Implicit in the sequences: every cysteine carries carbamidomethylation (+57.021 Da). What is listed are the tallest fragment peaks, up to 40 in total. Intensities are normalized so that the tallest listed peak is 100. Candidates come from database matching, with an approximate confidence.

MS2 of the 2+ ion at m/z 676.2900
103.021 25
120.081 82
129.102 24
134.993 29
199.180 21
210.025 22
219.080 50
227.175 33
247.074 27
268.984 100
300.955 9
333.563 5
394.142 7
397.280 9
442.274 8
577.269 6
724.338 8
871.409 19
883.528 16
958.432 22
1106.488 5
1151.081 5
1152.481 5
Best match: DMFSFFNNAMK
Reliability: fairly high
Elemental formula: C61H86N14O17S2
Theoretical neutral mass: 1350.5737 Da
Cleavages seen: 5 of 10
Protein match: glucuronosyltransferase (ugt-29, H2L0C9)
Protein positions: 111-121
Species: Caenorhabditis elegans
Measured neutral mass: 1350.565 Da
Residues whose order the peaks leave open: D1-M2, N7-K11
Explained peaks: y5 (577.269), y6 +F (724.338), y7 +F (871.409), y8 +S (958.432), b2 +DM (247.074), b3 +F (394.142), y1-H2O (129.102), a2 (219.080), imm(F) (120.081)

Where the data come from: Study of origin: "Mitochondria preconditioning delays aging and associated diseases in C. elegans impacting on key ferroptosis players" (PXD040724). The biological material was derived from Caenorhabditis elegans. Conditions of this sample: material: whole worms; extract: tryptic digest of worm lysate. Enzymatic digestion was performed using trypsin. Acquisition instrument: Q Exactive.